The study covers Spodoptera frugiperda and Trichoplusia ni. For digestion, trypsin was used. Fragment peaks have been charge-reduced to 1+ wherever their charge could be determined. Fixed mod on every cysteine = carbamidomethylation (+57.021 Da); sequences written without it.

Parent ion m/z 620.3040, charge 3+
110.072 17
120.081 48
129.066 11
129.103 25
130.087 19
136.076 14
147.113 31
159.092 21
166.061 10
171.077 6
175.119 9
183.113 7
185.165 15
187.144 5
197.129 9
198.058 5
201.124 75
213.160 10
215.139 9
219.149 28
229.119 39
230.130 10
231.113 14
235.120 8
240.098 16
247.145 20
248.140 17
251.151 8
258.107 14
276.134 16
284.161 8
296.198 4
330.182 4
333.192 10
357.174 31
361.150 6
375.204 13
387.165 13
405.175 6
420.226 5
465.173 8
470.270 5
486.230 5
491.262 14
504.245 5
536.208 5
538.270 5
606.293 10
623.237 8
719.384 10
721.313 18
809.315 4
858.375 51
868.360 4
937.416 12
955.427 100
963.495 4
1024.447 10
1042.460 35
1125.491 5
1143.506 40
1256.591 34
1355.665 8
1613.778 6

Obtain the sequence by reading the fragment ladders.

The precursor appears at m/z 620.3040 with charge 3+; its neutral mass is 1857.890 Da.

y fragments, read from the C-terminus, starting with one water and one proton (19.018):
y1 147.113: +128.095 = K
y2 333.192: +186.079 = W
y3 420.226: +87.034 = S
y4 491.262: +71.036 = A
y5 606.293: +115.031 = D
y6 721.313: +115.020 = D
y7 858.375: +137.062 = H
y8 955.427: +97.052 = P
y9 1042.460: +87.033 = S
y10 1143.506: +101.046 = T
y11 1256.591: +113.085 = L/I
y12 1355.665: +99.074 = V
From the end of the y ladder to the whole peptide (MH+): 503.23 = an open gap

b-ion series, N-terminus onward, starting at 1.007 (a proton):
b2 229.119: +228.112 = possibly D + L/I, or E + V, or M + P (order not shown)
b3 357.174: +128.055 = Q
b4 504.245: +147.071 = F

Together the steps give <gap 228.112>QFVLTSPHDDASWK, with each open stretch written as its mass. Leu and Ile weigh the same, so both are written L.

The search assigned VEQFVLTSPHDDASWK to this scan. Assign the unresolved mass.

VE weighs 228.111, for the gap of 228.112.
Its calculated mass is 1857.890 Da, and the precursor gives 1857.890.

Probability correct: 0.99
Identified fragments: 110.072: immonium H; 120.081: immonium F; 129.103: y1-H2O; 130.087: y1-NH3; 147.113: y1; 159.092: immonium W; 185.165: internal VL-CO; 187.144: internal LT-CO; 197.129: internal LT-H2O; 201.124: a2; 213.160: internal VL; 215.139: internal LT; 219.149: internal FV-CO; 229.119: b2; 235.120: internal PH; 240.098: internal EQ-H2O; 247.145: internal FV; 248.140: internal QF-CO; 258.107: internal EQ; 276.134: internal QF; 333.192: y2; 357.174: b3; 375.204: internal QFV; 387.165: internal EQF-H2O; 405.175: internal EQF; 420.226: y3; 465.173: internal PHDD; 486.230: b4-H2O; 491.262: y4; 504.245: b4; 536.208: internal PHDDA; 606.293: y5; 721.313: y6; 858.375: y7; 937.416: y8-H2O; 955.427: y8; 1024.447: y9-H2O; 1042.460: y9; 1125.491: y10-H2O; 1143.506: y10; 1256.591: y11; 1355.665: y12